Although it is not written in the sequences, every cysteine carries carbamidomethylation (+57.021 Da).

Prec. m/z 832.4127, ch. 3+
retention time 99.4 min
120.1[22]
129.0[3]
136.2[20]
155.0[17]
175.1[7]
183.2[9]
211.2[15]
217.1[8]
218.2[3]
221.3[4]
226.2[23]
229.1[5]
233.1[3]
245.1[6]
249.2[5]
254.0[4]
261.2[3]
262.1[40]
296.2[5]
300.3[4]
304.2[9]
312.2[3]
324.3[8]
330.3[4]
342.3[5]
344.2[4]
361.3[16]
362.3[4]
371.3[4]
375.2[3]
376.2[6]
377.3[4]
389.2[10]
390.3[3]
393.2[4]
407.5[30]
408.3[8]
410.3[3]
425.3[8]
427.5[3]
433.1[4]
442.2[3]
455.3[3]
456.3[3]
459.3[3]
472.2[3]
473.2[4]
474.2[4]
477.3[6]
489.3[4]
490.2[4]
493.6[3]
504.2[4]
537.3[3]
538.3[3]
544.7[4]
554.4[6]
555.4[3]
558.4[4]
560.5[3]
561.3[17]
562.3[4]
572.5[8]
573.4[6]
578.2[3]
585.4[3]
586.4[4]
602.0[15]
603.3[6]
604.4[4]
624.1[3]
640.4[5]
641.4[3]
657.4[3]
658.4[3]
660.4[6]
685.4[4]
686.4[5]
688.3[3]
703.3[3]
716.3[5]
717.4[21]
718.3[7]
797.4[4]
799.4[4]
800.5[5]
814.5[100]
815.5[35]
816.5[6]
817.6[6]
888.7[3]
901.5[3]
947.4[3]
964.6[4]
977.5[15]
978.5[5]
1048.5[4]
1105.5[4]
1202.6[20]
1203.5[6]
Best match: FNMPIITFIDTPGAYPGVGAEER
Certainty: 0.99
Molecular formula: C114H171N27O34S; Monoisotopic mass: 2494.2202 Da; Error: -1.6 ppm; Bonds covered: 17 of 22; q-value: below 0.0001; Precursor neutral mass: 2494.216 Da; Residues the ladder does not order: F1-N2, P4-I5, T7-F8, I9-T11
Interpreted peaks:
ion	m/z
y1+	175.1
y2+	304.2
y3+	433.1
y4+	504.2
y5+	561.3
y6+	660.4
y7+	717.4
y8+	814.5
y9+	977.5
y10+	1048.5
y11+	1105.5
y12+	1202.6
y12++	602.0
b2+	262.1
b3+	393.2
b5+	603.3
b6+	716.3
b8+	964.6
y8-NH3+	797.4
b2-NH3+	245.1
b3-H2O+	375.2
b4-H2O+	472.2
b7-H2O+	799.4
immonium F	120.1
immonium Y	136.2
y5+ 13C	562.3
y7+ 13C	718.3
y8+ 13C	815.5
y9+ 13C	978.5
y12+ 13C	1203.5

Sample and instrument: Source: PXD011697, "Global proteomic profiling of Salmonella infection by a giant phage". Sample details: organism: Salmonella enterica serovar Typhimurium; material: cells; medium: M9CA medium with glucose. The digestion used trypsin. Source instrument: Orbitrap Fusion Lumos. Fragments were measured at unit resolution, so match them within 0.5 m/z.